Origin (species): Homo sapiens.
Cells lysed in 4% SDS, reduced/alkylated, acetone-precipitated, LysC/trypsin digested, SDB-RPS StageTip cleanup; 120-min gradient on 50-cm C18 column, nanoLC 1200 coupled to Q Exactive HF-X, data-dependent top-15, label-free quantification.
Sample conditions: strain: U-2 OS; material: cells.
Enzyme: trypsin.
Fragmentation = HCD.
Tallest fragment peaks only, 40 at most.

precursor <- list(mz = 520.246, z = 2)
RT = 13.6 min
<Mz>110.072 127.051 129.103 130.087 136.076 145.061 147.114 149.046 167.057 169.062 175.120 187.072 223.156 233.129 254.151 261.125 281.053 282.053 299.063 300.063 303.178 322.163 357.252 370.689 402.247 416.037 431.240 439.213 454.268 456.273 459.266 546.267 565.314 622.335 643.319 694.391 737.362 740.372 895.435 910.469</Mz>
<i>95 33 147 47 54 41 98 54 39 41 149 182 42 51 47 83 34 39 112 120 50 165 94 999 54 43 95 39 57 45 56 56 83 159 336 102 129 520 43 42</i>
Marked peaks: 175.120: y1, 303.178: y2, 402.247: y3, 565.314: y4, 622.335: y5, 737.362: y6, 895.435: y8, 145.061: b2, 439.213: y8-H2O++, 127.051: b2-H2O, 136.076: imm. Y
Proposed peptides:
#1 GSGTN[+0.9840]GYVQR (confidence 99%)
Theoretical neutral mass: 1038.4730 Da; Share of listed intensity explained: 18%; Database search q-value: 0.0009; Protein: Serine/arginine repetitive matrix protein 2 (SRRM2, Q9UQ35); Species: Homo sapiens; Residues the ladder does not order: G1-S2, G3-T4